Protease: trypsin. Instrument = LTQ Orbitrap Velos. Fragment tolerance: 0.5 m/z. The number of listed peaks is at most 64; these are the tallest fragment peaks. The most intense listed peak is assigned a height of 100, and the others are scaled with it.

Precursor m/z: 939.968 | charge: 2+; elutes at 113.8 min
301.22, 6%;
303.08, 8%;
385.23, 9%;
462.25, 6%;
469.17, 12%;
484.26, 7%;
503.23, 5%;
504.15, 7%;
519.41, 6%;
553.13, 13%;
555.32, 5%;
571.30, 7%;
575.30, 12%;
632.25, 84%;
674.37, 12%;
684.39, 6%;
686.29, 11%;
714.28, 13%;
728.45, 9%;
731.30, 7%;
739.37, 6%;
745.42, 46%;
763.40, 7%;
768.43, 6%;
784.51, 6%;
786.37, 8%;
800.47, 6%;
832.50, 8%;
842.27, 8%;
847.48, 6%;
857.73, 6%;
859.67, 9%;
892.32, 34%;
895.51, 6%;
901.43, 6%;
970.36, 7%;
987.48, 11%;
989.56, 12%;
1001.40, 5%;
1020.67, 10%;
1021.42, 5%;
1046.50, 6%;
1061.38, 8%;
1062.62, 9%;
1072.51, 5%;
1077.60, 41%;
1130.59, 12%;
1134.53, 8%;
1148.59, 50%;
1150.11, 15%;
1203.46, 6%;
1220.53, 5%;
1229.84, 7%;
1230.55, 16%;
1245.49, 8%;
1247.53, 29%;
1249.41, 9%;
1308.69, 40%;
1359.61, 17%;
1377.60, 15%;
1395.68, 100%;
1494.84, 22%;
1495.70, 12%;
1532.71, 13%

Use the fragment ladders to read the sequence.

Precursor record: m/z 939.968 | charge 2+ | neutral mass 1877.921 Da.

Starting from water plus a proton (19.018), the y series reads from the C-terminus:
y(n) 575.30: +556.28 = an unassigned stretch
y(n) 632.25: +56.95 = G
y(n) 745.42: +113.17 = L/I
y(n) 892.32: +146.90 = F
y(n) 1020.67: +128.35 = K/Q
y(n) 1077.60: +56.93 = G
y(n) 1148.59: +70.99 = A
y(n) 1308.69: +160.10 = C(+57.02)
y(n) 1395.68: +86.99 = S
y(n) 1494.84: +99.16 = V
Delta mass, final y ion to intact peptide (MH+): 384.09 = an unassigned stretch

Beginning at a proton (1.007), read the b ions from the N-terminus:
b(n) 385.23: +384.22 = an unassigned stretch
b(n) 484.26: +99.03 = V
b(n) 571.30: +87.04 = S
b(n) 731.30: +160.00 = C(+57.02)
b(n) 987.48: +256.18 = tentatively K/Q + K/Q
b(n) 1134.53: +147.05 = F
b(n) 1247.53: +113.00 = L/I
b(n) 1532.71: +285.18 = maybe E + R, or V + W; order not shown
Delta mass, final b ion to full peptide (MH+ minus water): 328.21 = an unassigned stretch

Joining the ladders at b 1532.71 and y 575.30: 228.07 = maybe D + L/I, or E + V, or M + P, or N + N; order not shown

Putting the steps together: [384.22]VSC(+57.02)AG(K/Q)FLG[228.07][328.21]. This is not a full sequence. L stands for leucine or isoleucine, which have the same mass.

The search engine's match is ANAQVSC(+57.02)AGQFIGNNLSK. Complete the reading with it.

ANAQ accounts for the 384.22 gap (calc. 384.176).
NN accounts for the 228.07 gap (calc. 228.086).
LSK accounts for the 328.21 gap (calc. 328.211).
Calculated mass 1877.905 Da; observed 1877.921 Da.

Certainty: 0.99
Assigned peaks:
ion	m/z
b4	385.23
b5	484.26
b6	571.30
y5	575.30
y6	632.25
b7-NH3	714.28
y7-NH3	728.45
b7	731.30
y7	745.42
b9-NH3	842.27
y16^2	847.48
y8	892.32
y17-H2O^2	895.51
b10-NH3	970.36
b10	987.48
y9	1020.67
y10	1077.60
y11-H2O	1130.59
b11	1134.53
y11	1148.59
b12-NH3	1230.55
b12	1247.53
y12	1308.69
y13-H2O	1377.60
y13	1395.68
y14	1494.84
y14 M+1	1495.70
b15	1532.71